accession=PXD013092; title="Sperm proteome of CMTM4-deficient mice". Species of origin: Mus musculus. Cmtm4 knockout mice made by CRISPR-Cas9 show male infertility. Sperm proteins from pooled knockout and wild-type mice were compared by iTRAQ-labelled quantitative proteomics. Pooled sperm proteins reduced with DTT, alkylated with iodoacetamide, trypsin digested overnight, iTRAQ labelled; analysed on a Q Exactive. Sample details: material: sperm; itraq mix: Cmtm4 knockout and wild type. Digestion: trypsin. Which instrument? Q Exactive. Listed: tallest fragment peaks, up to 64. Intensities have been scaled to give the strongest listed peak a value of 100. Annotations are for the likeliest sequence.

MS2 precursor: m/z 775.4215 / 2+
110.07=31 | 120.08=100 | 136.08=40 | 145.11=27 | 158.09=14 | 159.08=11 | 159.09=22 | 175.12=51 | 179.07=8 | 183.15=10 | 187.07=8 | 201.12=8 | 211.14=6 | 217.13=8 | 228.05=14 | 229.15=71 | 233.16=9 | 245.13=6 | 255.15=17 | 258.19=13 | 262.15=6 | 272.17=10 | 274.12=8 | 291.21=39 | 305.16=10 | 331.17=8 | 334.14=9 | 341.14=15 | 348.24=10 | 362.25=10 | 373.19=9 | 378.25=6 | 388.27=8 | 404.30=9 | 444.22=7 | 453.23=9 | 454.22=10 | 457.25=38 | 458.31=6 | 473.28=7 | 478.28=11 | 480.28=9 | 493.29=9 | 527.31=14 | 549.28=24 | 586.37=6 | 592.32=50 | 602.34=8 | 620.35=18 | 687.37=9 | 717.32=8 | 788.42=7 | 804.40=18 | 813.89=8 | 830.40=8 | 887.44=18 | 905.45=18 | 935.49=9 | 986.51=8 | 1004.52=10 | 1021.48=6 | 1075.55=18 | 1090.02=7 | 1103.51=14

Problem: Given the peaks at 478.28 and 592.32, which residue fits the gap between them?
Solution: Between the peaks lies a gap of 114.04, matching asparagine (N), for which the residue mass is 114.04.

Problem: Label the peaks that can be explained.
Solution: y2 +PI at 229.15 | b1 +[+144.1021]-I at 258.19 | b3 +GY at 478.28 | b4 +N at 592.32 | b6 +PD at 804.40 | b7 +T at 905.45 | b8 +V at 1004.52 | b9 +A at 1075.55 | y2-H2O at 211.14 | b7-H2O at 887.44 | b8-H2O at 986.51 | immonium F at 120.08 | immonium Y at 136.08 | intact tag at 145.11

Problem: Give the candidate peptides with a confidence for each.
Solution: [+144.1021]-IGYNPDTVAFVPI
Certainty: 99%
Lower-ranked matches: none